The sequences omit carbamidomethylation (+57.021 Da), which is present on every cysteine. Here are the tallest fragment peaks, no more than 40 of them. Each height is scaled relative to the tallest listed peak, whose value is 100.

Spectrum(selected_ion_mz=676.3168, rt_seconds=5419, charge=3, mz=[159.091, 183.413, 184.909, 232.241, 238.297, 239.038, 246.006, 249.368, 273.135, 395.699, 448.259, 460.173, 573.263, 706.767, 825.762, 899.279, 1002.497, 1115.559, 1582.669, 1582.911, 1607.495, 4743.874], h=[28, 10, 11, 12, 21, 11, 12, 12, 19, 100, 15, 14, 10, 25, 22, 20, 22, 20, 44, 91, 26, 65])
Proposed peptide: NWDDMIHLYDYIFGPK
Estimated probability: 0.60
Measured neutral mass: 2025.929 Da
Annotated peaks:
mz,ion
448.259,y4
1002.497,y8
1115.559,y9
273.135,a2
159.091,W immonium

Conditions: Derived from Schistosoma mansoni. The digesting enzyme was trypsin.